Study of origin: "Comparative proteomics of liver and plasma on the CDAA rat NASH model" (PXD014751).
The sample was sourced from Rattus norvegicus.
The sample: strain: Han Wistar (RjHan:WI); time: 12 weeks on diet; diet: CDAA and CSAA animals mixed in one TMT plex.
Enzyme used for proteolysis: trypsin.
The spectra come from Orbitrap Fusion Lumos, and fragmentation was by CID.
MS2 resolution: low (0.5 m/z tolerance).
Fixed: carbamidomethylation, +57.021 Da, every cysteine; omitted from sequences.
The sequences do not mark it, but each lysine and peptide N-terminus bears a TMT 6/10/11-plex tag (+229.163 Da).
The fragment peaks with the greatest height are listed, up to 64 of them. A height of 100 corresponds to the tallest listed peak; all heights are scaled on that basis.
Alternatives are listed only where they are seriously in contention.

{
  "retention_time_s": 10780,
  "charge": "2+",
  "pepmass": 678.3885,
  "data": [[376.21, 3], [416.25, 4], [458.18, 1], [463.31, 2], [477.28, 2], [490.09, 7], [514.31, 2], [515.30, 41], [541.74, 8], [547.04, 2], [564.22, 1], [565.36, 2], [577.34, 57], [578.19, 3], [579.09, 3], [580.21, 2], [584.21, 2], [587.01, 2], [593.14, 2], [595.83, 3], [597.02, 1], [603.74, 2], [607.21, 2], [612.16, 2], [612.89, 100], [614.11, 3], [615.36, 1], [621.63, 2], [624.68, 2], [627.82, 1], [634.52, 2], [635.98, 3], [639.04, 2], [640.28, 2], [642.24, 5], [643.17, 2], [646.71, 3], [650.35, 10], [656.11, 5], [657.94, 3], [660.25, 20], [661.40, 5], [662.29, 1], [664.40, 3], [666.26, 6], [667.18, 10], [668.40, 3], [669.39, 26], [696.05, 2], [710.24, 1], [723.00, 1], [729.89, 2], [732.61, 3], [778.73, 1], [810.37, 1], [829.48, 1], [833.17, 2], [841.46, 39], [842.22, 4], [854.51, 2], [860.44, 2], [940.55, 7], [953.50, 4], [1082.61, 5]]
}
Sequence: SVVPGGGAVEAAL
P(correct): 99%
Other contenders: n/a
Mods: only the fixed ones | Formula: C57[13C]4H103N14[15N]O19 | Monoisotopic mass: 1354.7659 Da | Precursor mass error: -2.6 ppm | Share of listed intensity explained: 22% | Source protein: T-complex protein 1 subunit alpha (Tcp1, P28480) | Organism: Rattus norvegicus | Observed mass: 1354.762 Da | Order not shown by the fragments: S1-V2, P4-A8, A11-L13
Identified fragments:
- 515.30: b3
- 841.46: y10
- 940.55: y11
- 1082.61: b10
- 953.50: b9
- 416.25: b2
- 854.51: b8